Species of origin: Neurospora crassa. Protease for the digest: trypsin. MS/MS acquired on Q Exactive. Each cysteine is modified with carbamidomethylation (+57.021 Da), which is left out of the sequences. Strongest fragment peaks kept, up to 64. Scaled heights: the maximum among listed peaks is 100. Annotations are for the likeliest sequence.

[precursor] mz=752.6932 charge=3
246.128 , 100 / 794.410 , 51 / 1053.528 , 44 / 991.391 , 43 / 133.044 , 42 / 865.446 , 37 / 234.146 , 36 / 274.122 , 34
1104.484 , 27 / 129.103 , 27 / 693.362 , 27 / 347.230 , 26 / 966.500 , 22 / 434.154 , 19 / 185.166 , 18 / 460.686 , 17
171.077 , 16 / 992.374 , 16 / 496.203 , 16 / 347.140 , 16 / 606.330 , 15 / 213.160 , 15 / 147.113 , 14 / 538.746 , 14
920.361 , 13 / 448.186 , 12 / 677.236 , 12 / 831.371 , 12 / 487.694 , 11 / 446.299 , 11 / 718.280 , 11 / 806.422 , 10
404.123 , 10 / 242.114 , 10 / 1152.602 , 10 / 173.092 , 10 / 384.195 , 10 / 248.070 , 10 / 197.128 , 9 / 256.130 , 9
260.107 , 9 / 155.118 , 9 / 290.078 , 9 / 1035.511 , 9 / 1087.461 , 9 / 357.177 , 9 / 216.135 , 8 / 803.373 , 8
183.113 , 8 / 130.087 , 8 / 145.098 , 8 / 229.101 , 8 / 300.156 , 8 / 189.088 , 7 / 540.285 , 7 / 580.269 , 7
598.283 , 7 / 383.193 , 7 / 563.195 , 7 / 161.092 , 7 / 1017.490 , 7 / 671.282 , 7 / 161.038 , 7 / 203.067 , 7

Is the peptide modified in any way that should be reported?
No.

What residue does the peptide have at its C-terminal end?
Lysine, written K.

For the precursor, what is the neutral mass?
The calculation (m/z − 1.00728) × 3 returns 2255.058 Da.

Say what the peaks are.
  147.11 y1 +K
  234.15 y2 +S
  347.23 y3 +I
  446.30 y4 +V
  606.33 y5 +C
  693.36 y6 +S
  794.41 y7 +T
  865.45 y8 +A
  966.50 y9 +T
  1053.53 y10 +S
  1152.60 y11 +V
  274.12 b2 +CL
  434.15 b3 +C
  563.20 b4 +E
  677.24 b5 +N
  920.36 b7 +KD
  460.69 b7++
  991.39 b8 +A
  496.20 b8++
  1104.48 b9 +L
  129.10 y1-H2O
  130.09 y1-NH3
  216.14 y2-H2O
  1035.51 y10-H2O
  487.69 b8-NH3++
  1087.46 b9-NH3
  133.04 a1
  246.13 a2
  145.10 int. TA-CO
  161.09 int. ST-CO
  171.08 int. ST-H2O
  173.09 int. TA
  185.17 int. LV-CO
  189.09 int. ST
  213.16 int. LV
  248.07 int. SC
  260.11 int. CV
  300.16 int. DAL
  347.14 int. SCV
  404.12 int. CEN
  448.19 int. TSCV

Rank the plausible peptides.
CLCENKDALVSTATSCVISK (0.99)

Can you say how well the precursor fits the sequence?
The calculated m/z equals 752.6938; accordingly, the error equals -0.8 ppm.

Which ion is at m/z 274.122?
The ion b2 gives the peak at m/z 274.122; it corresponds to the first 2 residues (CL), charge 1+.

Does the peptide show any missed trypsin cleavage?
Missed after K6; count 1.